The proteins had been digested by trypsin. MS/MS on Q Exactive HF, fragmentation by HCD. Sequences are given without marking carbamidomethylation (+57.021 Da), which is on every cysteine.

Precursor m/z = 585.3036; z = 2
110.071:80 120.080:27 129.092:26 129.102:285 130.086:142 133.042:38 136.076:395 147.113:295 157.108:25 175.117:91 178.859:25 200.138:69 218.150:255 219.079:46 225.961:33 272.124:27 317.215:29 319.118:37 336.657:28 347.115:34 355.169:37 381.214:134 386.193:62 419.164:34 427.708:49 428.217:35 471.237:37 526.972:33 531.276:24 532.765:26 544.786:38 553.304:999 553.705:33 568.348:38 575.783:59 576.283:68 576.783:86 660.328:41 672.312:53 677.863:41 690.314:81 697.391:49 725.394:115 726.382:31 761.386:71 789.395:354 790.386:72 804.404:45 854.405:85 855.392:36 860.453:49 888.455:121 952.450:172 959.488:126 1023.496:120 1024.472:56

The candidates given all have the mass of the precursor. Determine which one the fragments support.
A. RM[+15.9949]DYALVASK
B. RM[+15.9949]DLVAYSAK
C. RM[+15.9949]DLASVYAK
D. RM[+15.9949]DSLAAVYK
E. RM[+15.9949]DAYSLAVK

Candidate C.

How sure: 0.98
Peak labels:
- 129.102: y1-18
- 130.086: y1-17
- 136.076: immonium Y
- 147.113: y1
- 200.138: y2-18
- 218.150: y2
- 336.657: b6-18^2
- 381.214: y3
- 386.193: b7-18^2
- 419.164: b3
- 553.304: prec-64^2
- 576.783: prec-17^2
- 672.312: b6-18
- 690.314: b6
- 725.394: b7-64
- 789.395: b7
- 888.455: b8-64
- 952.450: b8
- 1023.496: b9